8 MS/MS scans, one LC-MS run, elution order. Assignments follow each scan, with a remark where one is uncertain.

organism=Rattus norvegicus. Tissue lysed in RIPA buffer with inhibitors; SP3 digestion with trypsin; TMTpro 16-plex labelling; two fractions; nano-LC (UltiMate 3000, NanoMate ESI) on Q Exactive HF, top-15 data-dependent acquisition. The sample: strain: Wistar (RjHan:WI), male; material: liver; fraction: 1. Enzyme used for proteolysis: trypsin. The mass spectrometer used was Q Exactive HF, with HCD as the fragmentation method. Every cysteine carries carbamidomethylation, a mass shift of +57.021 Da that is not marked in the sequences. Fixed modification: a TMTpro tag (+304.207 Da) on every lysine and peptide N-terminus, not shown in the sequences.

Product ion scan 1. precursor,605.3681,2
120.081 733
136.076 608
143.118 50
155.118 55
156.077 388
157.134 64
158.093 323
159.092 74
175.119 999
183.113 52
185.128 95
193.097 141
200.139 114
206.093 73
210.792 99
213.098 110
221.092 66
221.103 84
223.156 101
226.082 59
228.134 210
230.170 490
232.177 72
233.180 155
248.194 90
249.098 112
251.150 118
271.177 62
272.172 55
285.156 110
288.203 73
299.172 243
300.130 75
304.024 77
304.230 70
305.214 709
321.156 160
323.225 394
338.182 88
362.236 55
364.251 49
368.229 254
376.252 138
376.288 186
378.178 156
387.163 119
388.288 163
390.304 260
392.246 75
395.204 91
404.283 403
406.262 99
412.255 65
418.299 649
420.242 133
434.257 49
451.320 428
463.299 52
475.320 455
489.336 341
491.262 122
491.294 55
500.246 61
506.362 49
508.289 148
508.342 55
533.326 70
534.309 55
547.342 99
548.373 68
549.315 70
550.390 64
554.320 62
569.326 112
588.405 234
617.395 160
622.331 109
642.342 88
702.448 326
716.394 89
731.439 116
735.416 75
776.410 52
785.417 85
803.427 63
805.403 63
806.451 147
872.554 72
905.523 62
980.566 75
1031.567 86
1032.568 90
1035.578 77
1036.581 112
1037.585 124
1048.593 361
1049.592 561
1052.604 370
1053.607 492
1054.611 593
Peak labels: [(136.076, "immonium Y"), (158.093, "y1-NH3"), (175.119, "y1"), (285.156, "int(NLG)"), (299.172, "int(AIN)"), (305.214, "intact tag"), (321.156, "y2-NH3"), (338.182, "y2"), (376.288, "a1"), (378.178, "y3-NH3"), (395.204, "y3"), (404.283, "b1"), (412.255, "int(AINL)"), (475.320, "b2"), (491.262, "y4-NH3"), (508.289, "y4"), (588.405, "b3"), (622.331, "y5"), (702.448, "b4"), (735.416, "y6"), (806.451, "y7"), (872.554, "b6")]
Call: VAINLGYR (prob. 99%)
PTMs: only the fixed ones
Theoretical neutral mass: 1208.7202 Da

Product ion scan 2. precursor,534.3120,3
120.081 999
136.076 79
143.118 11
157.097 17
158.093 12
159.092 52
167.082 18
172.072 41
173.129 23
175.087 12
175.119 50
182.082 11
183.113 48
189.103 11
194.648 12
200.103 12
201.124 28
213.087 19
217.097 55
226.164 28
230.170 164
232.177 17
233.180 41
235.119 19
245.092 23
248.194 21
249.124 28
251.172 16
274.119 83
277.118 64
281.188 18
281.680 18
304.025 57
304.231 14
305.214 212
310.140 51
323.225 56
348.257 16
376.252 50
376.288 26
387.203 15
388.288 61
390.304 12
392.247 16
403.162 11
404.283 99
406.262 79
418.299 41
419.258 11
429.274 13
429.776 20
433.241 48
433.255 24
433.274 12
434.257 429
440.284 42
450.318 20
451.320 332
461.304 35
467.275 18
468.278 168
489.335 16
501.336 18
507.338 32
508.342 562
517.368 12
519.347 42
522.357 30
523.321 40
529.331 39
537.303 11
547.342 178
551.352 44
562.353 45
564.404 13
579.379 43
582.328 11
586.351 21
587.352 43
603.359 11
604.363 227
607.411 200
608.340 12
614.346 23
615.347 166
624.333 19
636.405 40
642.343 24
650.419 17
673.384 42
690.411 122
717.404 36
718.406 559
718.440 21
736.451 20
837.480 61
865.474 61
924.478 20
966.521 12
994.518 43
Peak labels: [(120.081, "immonium F"), (157.097, "int(VG)"), (172.072, "int(GN)"), (226.164, "y1++"), (249.124, "int(FE-CO)"), (277.118, "int(FE)"), (305.214, "intact tag"), (406.262, "a1"), (433.255, "y5-H2O++"), (434.257, "b1"), (451.320, "y1"), (508.342, "y2"), (519.347, "a2"), (529.331, "b2-H2O"), (547.342, "b2"), (586.351, "b3-H2O"), (604.363, "b3"), (607.411, "y3"), (690.411, "a4"), (718.406, "b4"), (718.440, "y4-H2O"), (736.451, "y4"), (837.480, "a5"), (865.474, "b5"), (966.521, "a6"), (994.518, "b6")]
Call: EIGNFEVGK (prob. 99%)
PTMs: only the fixed ones
Theoretical neutral mass: 1599.9118 Da

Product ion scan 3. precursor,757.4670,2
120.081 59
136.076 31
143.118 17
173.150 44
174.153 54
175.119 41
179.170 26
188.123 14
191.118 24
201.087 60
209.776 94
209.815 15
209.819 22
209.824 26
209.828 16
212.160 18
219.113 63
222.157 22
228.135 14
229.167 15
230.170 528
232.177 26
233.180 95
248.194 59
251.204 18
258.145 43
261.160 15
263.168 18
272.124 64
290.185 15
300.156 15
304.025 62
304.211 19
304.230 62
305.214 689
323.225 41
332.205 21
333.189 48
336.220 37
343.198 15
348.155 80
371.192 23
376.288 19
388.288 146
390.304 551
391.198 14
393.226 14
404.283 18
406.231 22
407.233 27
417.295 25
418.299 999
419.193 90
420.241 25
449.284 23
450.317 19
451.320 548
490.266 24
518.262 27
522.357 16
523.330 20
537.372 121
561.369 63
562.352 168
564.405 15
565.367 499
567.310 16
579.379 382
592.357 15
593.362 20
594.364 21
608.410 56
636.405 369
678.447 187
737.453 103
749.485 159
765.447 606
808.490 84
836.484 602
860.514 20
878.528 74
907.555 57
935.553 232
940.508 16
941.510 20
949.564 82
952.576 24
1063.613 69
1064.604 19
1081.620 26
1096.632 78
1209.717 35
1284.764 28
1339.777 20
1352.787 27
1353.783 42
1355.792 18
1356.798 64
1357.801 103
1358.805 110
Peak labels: [(120.081, "immonium F"), (191.118, "int(FA-CO)"), (201.087, "int(AE)"), (219.113, "int(FA)"), (228.135, "int(VQ)"), (272.124, "int(AEA)"), (300.156, "int(EAV)"), (305.214, "intact tag"), (348.155, "int(FAE)"), (371.192, "int(AEAV)"), (390.304, "a1"), (418.299, "b1"), (419.193, "int(FAEA)"), (451.320, "y1"), (537.372, "a2"), (561.369, "y2-H2O"), (562.352, "y2-NH3"), (565.367, "b2"), (579.379, "y2"), (608.410, "a3"), (636.405, "b3"), (678.447, "y3"), (737.453, "a4"), (749.485, "y4"), (765.447, "b4"), (808.490, "a5"), (836.484, "b5"), (860.514, "y5-H2O"), (878.528, "y5"), (907.555, "a6"), (935.553, "b6"), (949.564, "y6"), (1063.613, "b7"), (1096.632, "y7")]
Call: LFAEAVQK (prob. 99%)
PTMs: only the fixed ones
Theoretical neutral mass: 1512.9161 Da

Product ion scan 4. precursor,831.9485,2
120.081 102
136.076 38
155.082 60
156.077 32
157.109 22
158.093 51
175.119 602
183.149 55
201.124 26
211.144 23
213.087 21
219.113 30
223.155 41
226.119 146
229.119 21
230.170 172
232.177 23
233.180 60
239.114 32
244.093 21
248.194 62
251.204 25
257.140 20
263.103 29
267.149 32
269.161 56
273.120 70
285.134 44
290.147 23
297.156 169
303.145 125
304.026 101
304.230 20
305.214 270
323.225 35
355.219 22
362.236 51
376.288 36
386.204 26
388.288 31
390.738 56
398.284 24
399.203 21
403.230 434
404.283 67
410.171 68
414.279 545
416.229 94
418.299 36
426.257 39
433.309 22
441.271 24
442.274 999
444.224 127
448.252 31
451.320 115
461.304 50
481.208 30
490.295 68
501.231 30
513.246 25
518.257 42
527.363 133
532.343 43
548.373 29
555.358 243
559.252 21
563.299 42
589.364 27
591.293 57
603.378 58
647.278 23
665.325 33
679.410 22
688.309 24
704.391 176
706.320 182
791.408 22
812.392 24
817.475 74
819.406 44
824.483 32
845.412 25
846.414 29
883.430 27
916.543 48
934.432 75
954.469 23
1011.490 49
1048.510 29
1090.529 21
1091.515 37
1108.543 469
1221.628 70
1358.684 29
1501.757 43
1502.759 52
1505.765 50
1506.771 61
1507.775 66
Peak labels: [(120.081, "immonium F"), (155.082, "int(PG)"), (157.109, "y1-H2O"), (158.093, "y1-NH3"), (175.119, "y1"), (183.149, "int(IP-CO)"), (201.124, "int(DI-CO)"), (211.144, "int(IP)"), (219.113, "int(AF)"), (226.119, "int(PGA)"), (229.119, "int(DI)"), (263.103, "int(FD)"), (273.120, "y2-NH3"), (290.147, "y2"), (297.156, "int(PGAA)"), (305.214, "intact tag"), (386.204, "y3-NH3"), (403.230, "y3"), (410.171, "int(FFD)"), (414.279, "a1"), (426.257, "b6++"), (442.274, "b1"), (444.224, "int(PGAAF)"), (481.208, "int(AFFD)"), (501.231, "y4-NH3"), (518.257, "y4"), (527.363, "a2"), (555.358, "b2"), (591.293, "int(PGAAFF)"), (665.325, "y5"), (812.392, "y6"), (883.430, "y7"), (954.469, "y8"), (1011.490, "y9"), (1090.529, "y10-H2O"), (1091.515, "y10-NH3"), (1108.543, "y10"), (1221.628, "y11")]
Call: HIPGAAFFDIDR (prob. 99%)
PTMs: only the fixed ones
Theoretical neutral mass: 1661.8850 Da

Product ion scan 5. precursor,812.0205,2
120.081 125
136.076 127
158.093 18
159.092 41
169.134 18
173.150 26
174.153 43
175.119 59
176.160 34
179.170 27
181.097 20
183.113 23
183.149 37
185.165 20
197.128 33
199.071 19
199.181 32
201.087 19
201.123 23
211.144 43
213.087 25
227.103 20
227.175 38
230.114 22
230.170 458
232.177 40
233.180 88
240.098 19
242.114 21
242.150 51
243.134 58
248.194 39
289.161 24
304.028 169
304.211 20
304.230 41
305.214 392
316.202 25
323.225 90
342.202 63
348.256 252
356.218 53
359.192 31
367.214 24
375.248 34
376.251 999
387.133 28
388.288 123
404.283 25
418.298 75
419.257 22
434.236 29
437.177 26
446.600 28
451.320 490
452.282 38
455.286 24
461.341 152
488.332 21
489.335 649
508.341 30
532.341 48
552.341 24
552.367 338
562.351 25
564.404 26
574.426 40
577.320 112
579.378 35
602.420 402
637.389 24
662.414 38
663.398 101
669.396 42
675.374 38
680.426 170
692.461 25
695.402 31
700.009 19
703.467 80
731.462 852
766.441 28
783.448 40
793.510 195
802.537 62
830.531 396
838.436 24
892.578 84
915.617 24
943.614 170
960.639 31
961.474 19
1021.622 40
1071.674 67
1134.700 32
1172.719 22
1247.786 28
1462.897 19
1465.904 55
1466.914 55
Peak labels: [(199.181, "int(IL-CO)"), (227.175, "int(IL)"), (230.114, "int(QT)"), (242.150, "int(LQ)"), (243.134, "int(LE)"), (305.214, "intact tag"), (342.202, "int(LEV)"), (348.256, "a1"), (356.218, "int(ILE)"), (376.251, "b1"), (451.320, "y1"), (455.286, "int(ILEV)"), (461.341, "a2"), (489.335, "b2"), (552.367, "y2"), (574.426, "a3"), (602.420, "b3"), (662.414, "y3-H2O"), (663.398, "y3-NH3"), (680.426, "y3"), (703.467, "a4"), (731.462, "b4"), (793.510, "y4"), (802.537, "a5"), (830.531, "b5"), (892.578, "y5"), (915.617, "a6"), (943.614, "b6"), (1021.622, "y6"), (1071.674, "b7"), (1134.700, "y7"), (1172.719, "b8"), (1247.786, "y8")]
Call: AILEVLQTK (prob. 99%)
PTMs: only the fixed ones
Theoretical neutral mass: 1622.0264 Da

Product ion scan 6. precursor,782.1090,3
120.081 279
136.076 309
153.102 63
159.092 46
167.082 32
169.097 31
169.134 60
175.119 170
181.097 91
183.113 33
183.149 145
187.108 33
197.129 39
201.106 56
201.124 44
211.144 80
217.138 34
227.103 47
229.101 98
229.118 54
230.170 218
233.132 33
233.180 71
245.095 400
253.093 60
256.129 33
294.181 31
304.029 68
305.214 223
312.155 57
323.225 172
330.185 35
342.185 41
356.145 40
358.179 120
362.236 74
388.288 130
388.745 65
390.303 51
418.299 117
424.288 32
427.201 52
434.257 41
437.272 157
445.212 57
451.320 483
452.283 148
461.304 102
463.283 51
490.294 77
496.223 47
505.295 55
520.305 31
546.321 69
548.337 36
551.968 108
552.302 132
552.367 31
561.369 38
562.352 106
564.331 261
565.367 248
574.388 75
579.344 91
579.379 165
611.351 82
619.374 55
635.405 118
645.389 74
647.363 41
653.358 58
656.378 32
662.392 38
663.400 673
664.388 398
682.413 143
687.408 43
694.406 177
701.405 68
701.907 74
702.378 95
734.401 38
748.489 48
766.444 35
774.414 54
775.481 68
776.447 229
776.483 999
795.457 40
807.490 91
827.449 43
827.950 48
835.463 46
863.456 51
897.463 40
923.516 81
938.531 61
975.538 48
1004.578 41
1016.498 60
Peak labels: [(305.214, "intact tag"), (342.185, "int(LPM)"), (362.236, "b1"), (451.320, "y1"), (463.283, "b2"), (546.321, "b3-H2O"), (561.369, "y2-H2O"), (562.352, "y2-NH3"), (564.331, "b3"), (579.379, "y2"), (635.405, "a4"), (645.389, "b4-H2O"), (663.400, "b4"), (694.406, "y3"), (748.489, "a5"), (776.483, "b5"), (807.490, "y4"), (1004.578, "b7")]
Call: GTTVLPMLSSVM(ox)LDQK (prob. 55%) / GTTVLPM(ox)LSSVMLDQK (prob. 45%)
The site of the modification is ambiguous.

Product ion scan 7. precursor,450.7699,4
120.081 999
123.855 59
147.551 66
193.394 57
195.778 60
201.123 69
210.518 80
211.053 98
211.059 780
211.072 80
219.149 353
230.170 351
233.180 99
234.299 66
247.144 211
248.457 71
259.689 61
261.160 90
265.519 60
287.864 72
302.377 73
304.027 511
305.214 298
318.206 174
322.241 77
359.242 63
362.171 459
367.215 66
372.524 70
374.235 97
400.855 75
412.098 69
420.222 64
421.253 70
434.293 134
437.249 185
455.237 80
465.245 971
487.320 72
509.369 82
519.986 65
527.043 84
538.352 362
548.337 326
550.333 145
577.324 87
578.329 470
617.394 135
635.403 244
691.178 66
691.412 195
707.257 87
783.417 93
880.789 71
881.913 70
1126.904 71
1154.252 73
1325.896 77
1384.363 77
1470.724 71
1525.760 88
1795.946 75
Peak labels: [(120.081, "immonium F"), (305.214, "intact tag"), (318.206, "y3++"), (362.171, "int(FVD)"), (434.293, "y1-NH3"), (437.249, "a1"), (465.245, "b1"), (538.352, "y2"), (550.333, "a2"), (578.329, "b2"), (617.394, "y3-H2O"), (635.403, "y3"), (691.412, "b3")]
Call: CLLFVDIPSK (prob. 95%)
PTMs: only the fixed ones
Theoretical neutral mass: 1799.0512 Da

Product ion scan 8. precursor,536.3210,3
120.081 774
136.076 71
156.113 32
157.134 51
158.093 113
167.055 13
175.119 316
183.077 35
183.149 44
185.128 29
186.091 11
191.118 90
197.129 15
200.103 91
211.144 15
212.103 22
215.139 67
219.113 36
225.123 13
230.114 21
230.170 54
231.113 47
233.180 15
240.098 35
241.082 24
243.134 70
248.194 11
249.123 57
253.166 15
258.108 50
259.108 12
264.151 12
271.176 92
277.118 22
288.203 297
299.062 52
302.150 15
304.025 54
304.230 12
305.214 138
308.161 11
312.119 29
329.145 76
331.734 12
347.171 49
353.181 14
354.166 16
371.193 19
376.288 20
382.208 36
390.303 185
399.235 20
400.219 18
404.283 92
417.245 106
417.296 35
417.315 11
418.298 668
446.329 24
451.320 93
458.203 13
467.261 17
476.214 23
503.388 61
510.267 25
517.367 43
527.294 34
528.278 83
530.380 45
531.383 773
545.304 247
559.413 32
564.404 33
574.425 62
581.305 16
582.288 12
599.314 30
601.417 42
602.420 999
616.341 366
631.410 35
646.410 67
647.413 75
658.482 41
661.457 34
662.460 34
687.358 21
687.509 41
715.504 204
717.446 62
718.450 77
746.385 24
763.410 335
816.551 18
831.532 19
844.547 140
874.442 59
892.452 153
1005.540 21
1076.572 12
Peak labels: [(120.081, "immonium F"), (157.134, "int(LA-CO)"), (158.093, "y1-NH3"), (175.119, "y1"), (185.128, "int(LA)"), (191.118, "int(FA-CO)"), (200.103, "int(AQ)"), (215.139, "int(LE-CO)"), (219.113, "int(FA)"), (225.123, "int(LE-H2O)"), (230.114, "int(QE-CO)"), (240.098, "int(QE-H2O)"), (243.134, "int(LE)"), (249.123, "int(EF-CO)"), (258.108, "int(QE)"), (259.108, "int(EF-H2O)"), (264.151, "y4-H2O++"), (271.176, "y2-NH3"), (277.118, "int(EF)"), (288.203, "y2"), (305.214, "intact tag"), (329.145, "int(AQE)"), (347.171, "int(FAQ)"), (353.181, "int(QEL-H2O)"), (371.193, "int(QEL)"), (382.208, "y6++"), (390.303, "a1"), (399.235, "y3-H2O"), (400.219, "y3-NH3"), (417.245, "y3"), (418.298, "b1"), (476.214, "int(EFAQ)"), (503.388, "a2"), (527.294, "y4-H2O"), (528.278, "y4-NH3"), (531.383, "b2"), (545.304, "y4"), (574.425, "a3"), (599.314, "y5-NH3"), (602.420, "b3"), (616.341, "y5"), (687.509, "a4"), (715.504, "b4"), (746.385, "y6-NH3"), (763.410, "y6"), (816.551, "a5"), (844.547, "b5"), (874.442, "y7-H2O"), (892.452, "y7"), (1005.540, "y8"), (1076.572, "y9")]
Call: LLALEFAQELR (prob. 99%)
PTMs: only the fixed ones
Theoretical neutral mass: 1605.9415 Da